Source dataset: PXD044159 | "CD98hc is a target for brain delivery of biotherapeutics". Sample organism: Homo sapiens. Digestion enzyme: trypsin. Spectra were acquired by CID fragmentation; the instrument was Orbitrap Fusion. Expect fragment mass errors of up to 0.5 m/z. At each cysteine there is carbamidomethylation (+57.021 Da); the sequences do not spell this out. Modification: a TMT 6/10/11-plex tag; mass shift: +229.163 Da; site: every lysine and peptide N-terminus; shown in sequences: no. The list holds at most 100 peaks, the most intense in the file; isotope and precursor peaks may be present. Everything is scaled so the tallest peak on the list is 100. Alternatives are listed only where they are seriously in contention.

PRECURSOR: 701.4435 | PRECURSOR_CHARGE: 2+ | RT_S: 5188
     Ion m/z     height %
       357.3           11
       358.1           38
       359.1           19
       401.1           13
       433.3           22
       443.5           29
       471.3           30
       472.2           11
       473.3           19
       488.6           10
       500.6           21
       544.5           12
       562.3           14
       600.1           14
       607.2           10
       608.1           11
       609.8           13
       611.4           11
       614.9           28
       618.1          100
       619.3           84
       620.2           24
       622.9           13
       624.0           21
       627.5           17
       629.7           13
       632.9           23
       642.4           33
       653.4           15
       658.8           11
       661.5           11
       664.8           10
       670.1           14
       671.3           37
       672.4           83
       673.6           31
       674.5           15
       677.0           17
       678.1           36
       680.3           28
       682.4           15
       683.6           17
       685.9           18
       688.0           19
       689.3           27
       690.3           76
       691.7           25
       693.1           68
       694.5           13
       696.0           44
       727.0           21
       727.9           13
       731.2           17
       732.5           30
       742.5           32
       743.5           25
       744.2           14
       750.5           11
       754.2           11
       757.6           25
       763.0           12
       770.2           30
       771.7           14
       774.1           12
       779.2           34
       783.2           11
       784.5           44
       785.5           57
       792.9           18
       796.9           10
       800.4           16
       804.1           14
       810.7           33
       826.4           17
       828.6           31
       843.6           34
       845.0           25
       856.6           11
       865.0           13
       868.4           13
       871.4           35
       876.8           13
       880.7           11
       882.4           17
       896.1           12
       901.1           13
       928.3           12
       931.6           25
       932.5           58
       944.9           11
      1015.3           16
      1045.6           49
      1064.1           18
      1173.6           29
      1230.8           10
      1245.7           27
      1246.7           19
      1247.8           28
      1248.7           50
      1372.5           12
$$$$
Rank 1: QISLIGQGK 0.90
PTMs: only the fixed ones | Elemental formula: C57[13C]8H114N14[15N]2O17 | Mass error: -2.3 ppm | Source protein: Metabotropic glycine receptor (GPR158, Q5T848)
Ion assignments: {"433.3": "y2 +GK", "618.1": "y4 +GQ", "731.2": "y5 +I", "931.6": "y7 +SL", "358.1": "b1 +Q", "471.3": "b2 +I", "671.3": "b4 +SL", "784.5": "b5 +I", "653.4": "b4-H2O", "472.2": "b2 iso1"}